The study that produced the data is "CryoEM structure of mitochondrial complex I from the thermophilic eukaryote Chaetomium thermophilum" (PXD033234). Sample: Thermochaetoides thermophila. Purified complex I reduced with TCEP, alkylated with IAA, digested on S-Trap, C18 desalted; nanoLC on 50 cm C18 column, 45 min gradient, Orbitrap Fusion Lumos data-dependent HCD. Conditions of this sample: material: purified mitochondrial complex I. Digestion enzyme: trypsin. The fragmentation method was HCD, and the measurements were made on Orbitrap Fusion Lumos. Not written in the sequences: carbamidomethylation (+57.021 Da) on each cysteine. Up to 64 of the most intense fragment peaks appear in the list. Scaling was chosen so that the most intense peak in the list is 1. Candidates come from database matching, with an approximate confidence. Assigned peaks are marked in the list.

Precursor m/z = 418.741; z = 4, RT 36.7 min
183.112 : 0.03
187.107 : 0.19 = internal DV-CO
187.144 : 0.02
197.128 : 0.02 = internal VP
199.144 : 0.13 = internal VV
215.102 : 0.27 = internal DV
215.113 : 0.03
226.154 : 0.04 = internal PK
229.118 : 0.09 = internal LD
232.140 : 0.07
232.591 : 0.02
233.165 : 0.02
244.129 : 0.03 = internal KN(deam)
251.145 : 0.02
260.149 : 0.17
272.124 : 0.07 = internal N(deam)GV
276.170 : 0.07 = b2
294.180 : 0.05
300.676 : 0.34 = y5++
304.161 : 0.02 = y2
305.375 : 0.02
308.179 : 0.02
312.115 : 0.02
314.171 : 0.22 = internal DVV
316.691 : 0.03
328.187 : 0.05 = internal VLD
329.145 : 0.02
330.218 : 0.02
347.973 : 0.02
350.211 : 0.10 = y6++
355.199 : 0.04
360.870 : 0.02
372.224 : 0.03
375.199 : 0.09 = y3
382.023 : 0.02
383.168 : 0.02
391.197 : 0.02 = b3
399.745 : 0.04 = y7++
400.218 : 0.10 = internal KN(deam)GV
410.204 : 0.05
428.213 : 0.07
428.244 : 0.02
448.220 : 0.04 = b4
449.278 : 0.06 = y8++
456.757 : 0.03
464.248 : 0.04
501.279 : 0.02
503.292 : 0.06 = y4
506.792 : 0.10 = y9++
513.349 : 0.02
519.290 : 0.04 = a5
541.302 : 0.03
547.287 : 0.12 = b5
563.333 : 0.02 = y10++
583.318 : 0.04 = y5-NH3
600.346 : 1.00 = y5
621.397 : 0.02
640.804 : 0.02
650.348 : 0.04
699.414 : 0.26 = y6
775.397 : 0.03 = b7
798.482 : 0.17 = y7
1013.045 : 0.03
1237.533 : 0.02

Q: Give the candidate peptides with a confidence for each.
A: FKN(deam)GVLDVVVPKAER
Reliability: firm
Other possibilities: none